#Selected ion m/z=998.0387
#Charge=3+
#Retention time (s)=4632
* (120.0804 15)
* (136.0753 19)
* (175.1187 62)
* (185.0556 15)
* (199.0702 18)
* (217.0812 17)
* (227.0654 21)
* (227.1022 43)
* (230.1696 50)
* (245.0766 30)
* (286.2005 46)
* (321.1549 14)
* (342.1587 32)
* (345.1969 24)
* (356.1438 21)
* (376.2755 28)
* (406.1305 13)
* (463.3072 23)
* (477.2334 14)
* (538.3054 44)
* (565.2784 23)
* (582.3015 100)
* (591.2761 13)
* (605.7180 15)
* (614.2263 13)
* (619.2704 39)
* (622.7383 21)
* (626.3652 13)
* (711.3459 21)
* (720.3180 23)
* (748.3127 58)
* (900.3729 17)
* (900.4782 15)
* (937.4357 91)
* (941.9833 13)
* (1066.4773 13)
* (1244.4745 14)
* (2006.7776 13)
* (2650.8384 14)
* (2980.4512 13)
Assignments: 120.08 (imm F), 136.08 (imm Y), 175.12 (y1+), 217.08 (internal-DE-CO), 227.07 (internal-DE-H2O), 227.10 (internal-EP), 230.17 (intact tag), 245.08 (internal-DE), 321.15 (y2-NH3+), 345.20 (b1+), 356.14 (internal-EPE), 477.23 (a2+), 565.28 (y4-NH3+), 582.30 (y4+), 591.28 (a3+), 619.27 (b3+), 711.35 (y5+), 720.32 (a4+), 748.31 (b4+), 937.44 (y7+), 1066.48 (y8+)
Ranked matches:
- [TMT6plex]-DC[Carbamidomethyl]NES[Phospho]T[Phospho]DNDELEDEPEEPFYR 0.90
Modified residues: a TMT 6/10/11-plex tag on the N-terminus, carbamidomethylation on C2, phosphorylation on S5 and phosphorylation on T6
Chemical formula: C114[13C]4H173N28[15N]O56P2S
Monoisotopic mass: 2991.0881 Da
Intensity explained: 65%
Bond coverage: 8 of 20
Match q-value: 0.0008
Protein: Zinc finger and BTB domain-containing protein 1 (ZBTB1, Q9Y2K1)
Protein positions: 351-371
Neutral mass: 2991.094 Da
Order not shown by the fragments: C2-N3, S5-D13, P15-E16, P18-Y20

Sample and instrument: Derived from Homo sapiens. The digestion used trypsin. The peptides were measured on Q Exactive.